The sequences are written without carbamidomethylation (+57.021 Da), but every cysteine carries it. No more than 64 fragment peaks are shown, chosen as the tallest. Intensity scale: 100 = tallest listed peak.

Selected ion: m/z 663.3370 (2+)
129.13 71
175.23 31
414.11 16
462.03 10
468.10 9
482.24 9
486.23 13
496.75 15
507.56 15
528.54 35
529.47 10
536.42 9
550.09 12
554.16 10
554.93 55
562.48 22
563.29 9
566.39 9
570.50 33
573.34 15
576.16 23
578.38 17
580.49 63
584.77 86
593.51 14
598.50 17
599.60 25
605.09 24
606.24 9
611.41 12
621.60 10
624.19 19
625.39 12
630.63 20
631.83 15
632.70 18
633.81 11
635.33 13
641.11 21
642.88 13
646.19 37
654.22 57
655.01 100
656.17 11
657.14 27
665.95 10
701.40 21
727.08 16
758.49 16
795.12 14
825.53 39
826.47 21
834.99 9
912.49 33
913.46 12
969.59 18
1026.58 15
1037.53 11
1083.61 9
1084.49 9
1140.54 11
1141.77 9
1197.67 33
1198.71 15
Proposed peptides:
* KGGGGGPGGGAGGGLNR (confidence 0.99)
Modifications: none; Molecular formula: C52H88N22O19; Theoretical neutral mass: 1324.6596 Da; Intensity explained: 23%; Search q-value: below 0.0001; Protein's organism: Toxoplasma gondii; Neutral mass: 1324.659 Da; Stretches of unproven order: P7-G8, G10-A11, G12-L15
Fragment assignments:
175.23	y1
573.34	y6
599.60	y16^2
654.22	precursor-H2O^2
701.40	y8
758.49	y9
912.49	y11
913.46	y11 M+1
969.59	y12
1026.58	y13
1037.53	b15
1083.61	y14
1140.54	y15
1197.67	y16
1198.71	y16 M+1

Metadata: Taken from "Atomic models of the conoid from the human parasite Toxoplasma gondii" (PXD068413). Species sampled: Toxoplasma gondii. Peptides were generated by digestion with trypsin. Data were collected on Orbitrap Eclipse. Fragments were measured at unit resolution, so match them within 0.5 m/z.